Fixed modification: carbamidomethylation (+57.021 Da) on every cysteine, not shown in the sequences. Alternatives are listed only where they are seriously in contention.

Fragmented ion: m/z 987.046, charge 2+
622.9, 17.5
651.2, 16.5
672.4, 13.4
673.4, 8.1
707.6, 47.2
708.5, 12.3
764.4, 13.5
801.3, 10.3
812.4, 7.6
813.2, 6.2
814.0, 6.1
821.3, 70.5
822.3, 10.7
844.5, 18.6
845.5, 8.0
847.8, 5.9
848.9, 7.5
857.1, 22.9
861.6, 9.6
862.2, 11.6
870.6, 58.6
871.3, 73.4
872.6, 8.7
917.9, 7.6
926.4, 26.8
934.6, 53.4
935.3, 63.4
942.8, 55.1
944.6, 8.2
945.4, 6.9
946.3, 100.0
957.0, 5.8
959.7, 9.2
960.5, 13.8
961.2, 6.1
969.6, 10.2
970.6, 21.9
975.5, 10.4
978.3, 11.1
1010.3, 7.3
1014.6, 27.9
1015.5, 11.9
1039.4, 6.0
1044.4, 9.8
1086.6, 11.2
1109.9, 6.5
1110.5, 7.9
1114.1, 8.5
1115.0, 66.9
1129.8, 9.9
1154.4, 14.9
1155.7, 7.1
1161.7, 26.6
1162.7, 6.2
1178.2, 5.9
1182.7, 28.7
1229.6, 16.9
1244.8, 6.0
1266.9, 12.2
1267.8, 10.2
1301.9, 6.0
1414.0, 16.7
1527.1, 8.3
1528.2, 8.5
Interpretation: LRNWHHGLSAQILNVKS
How sure: high, 99%
Other possibilities: n/a
Calculated mass: 1972.0755 Da | Share of listed intensity explained: 34% | Backbone bonds with an ion: 9 of 16 | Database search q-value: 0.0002 | Taxon: Mus musculus | Stretches of unproven order: L1-H5, G7-L8, A10-I12
Explained peaks:
622.9, 17.5 (none)
651.2, 16.5 (none)
672.4, 13.4 (none)
673.4, 8.1 (none)
707.6, 47.2 (b(5))
708.5, 12.3 (b(5) iso1)
764.4, 13.5 (none)
801.3, 10.3 (none)
812.4, 7.6 (none)
813.2, 6.2 (none)
814.0, 6.1 (none)
821.3, 70.5 (b(14)(2+))
822.3, 10.7 (none)
844.5, 18.6 (b(6))
845.5, 8.0 (b(6) iso1)
847.8, 5.9 (none)
848.9, 7.5 (none)
857.1, 22.9 (none)
861.6, 9.6 (none)
862.2, 11.6 (none)
870.6, 58.6 (b(15)(2+))
871.3, 73.4 (none)
872.6, 8.7 (y(8))
917.9, 7.6 (none)
926.4, 26.8 (none)
934.6, 53.4 (b(16)(2+))
935.3, 63.4 (none)
942.8, 55.1 (none)
944.6, 8.2 (none)
945.4, 6.9 (none)
946.3, 100.0 (none)
957.0, 5.8 (none)
959.7, 9.2 (y(9))
960.5, 13.8 (none)
961.2, 6.1 (none)
969.6, 10.2 (none)
970.6, 21.9 (none)
975.5, 10.4 (none)
978.3, 11.1 (precursor-18(2+))
1010.3, 7.3 (none)
1014.6, 27.9 (b(8))
1015.5, 11.9 (b(8) iso1)
1039.4, 6.0 (none)
1044.4, 9.8 (none)
1086.6, 11.2 (none)
1109.9, 6.5 (none)
1110.5, 7.9 (none)
1114.1, 8.5 (none)
1115.0, 66.9 (none)
1129.8, 9.9 (y(11))
1154.4, 14.9 (none)
1155.7, 7.1 (b(10)-17)
1161.7, 26.6 (none)
1162.7, 6.2 (none)
1178.2, 5.9 (none)
1182.7, 28.7 (none)
1229.6, 16.9 (none)
1244.8, 6.0 (none)
1266.9, 12.2 (y(12))
1267.8, 10.2 (y(12) iso1)
1301.9, 6.0 (none)
1414.0, 16.7 (b(12))
1527.1, 8.3 (b(13))
1528.2, 8.5 (b(13) iso1)

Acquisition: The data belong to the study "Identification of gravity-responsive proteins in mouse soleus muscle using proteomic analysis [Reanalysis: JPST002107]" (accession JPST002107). This one is from Mus musculus. Experimental condition: strain: C57BL/6J; material: soleus muscle; treatment: hypergravity. Proteins were digested with trypsin. The spectra were recorded on LTQ Orbitrap Elite. MS2 resolution: low (0.5 m/z tolerance).